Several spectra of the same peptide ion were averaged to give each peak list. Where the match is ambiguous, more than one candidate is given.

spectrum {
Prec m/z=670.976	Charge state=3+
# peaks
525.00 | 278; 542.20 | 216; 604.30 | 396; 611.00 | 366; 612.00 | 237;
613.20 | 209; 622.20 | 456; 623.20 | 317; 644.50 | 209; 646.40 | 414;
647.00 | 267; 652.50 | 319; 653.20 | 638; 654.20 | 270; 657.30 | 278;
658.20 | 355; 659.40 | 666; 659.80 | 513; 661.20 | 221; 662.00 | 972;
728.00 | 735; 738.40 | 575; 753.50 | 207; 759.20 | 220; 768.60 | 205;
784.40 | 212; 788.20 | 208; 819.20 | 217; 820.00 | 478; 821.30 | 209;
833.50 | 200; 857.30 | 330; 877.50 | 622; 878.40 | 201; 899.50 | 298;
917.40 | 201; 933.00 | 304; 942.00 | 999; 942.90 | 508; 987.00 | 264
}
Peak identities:
622.20: y4
917.40: y7 +SAH
525.00: y8^2 +M
646.40: y11^2 +GGE
728.00: y12^2 +Y
784.40: y13^2 +I
820.00: y14^2 +A
877.50: y15^2 +D
942.00: y16^2 +E
604.30: y4-H2O
899.50: y7-H2O
Peptide matches:
* KEDAIYGGEMSAHHYFR, confident
Modified residues: none; Elemental formula: C89H127N25O27S; Calculated monoisotopic mass: 2009.9054 Da; Intensity explained: 34%; From protein: Phosphomannomutase (manB, P24175); Organism: Escherichia coli

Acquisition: Organism(s): Escherichia coli. Frag. method: CID. Fragments were measured at unit resolution, so match them within 0.5 m/z.